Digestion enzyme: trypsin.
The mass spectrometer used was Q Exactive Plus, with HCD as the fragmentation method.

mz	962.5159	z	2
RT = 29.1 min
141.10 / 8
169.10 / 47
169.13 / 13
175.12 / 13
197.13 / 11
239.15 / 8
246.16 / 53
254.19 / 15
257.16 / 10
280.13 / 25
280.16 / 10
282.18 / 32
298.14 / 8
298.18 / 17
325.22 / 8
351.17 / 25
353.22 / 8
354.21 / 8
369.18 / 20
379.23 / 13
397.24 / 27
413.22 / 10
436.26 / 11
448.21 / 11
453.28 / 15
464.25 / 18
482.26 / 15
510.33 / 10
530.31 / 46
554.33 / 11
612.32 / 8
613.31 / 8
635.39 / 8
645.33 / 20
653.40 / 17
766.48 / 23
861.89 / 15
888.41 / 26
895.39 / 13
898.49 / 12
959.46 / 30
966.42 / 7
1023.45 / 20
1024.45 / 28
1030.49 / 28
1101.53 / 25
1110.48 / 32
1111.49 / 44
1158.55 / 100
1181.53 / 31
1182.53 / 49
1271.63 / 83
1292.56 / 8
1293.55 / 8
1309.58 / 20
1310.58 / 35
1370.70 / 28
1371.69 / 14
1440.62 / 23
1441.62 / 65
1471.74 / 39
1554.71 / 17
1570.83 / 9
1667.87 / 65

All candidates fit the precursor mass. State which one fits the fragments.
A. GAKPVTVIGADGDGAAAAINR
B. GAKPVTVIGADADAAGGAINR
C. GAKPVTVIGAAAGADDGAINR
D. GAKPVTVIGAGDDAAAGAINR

Option C.

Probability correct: 99%
Peak annotations:
int(PV-CO): 169.13
y1: 175.12
int(PV): 197.13
b3-H2O: 239.15
b3: 257.16
int(PVT-H2O): 280.16
int(PVT): 298.18
int(KPV): 325.22
b4: 354.21
int(PVTV): 397.24
b5-NH3: 436.26
b5: 453.28
int(PVTVI): 510.33
y5: 530.31
b6: 554.33
b7-H2O: 635.39
y6: 645.33
b7: 653.40
b8: 766.48
y9: 888.41
y19^2: 898.49
y10: 959.46
y11: 1030.49
y12: 1101.53
y13: 1158.55
y14: 1271.63
y15: 1370.70
y16: 1471.74
y17: 1570.83
y18: 1667.87
Probably mixed in: EAPAIMQASGASC[+57.0215]TVSDAR/2 at m/z 961.44, with y2 246.16, b3 298.14, b4 369.18, y4 448.21, b5 482.26, y10 1023.45, y11 1110.48, y12 1181.53, y13 1309.58, y14 1440.62